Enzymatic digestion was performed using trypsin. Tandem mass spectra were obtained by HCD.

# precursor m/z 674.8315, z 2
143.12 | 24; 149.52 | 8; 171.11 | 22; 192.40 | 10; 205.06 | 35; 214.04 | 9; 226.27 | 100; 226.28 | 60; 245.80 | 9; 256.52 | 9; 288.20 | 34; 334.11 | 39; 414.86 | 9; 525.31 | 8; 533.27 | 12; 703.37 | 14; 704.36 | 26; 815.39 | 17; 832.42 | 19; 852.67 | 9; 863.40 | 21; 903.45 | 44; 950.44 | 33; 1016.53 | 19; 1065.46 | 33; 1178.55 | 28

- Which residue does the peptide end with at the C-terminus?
  The residue is arginine (R).

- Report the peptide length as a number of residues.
  It contains 12 residues.

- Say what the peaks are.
  143.12 a2 | 171.11 b2 | 533.27 y4 | 703.37 y6 | 863.40 y7 | 950.44 y8 | 1065.46 y9 | 1178.55 y10

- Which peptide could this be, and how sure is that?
  AVLDSC(+57.02)GLEQTR
Confidence in the match: 99%
Alternatives: -

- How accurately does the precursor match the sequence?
  +2.4 ppm, based on a calculated m/z of 674.8299.

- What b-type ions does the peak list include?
  b2.

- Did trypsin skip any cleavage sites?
  No missed cleavages.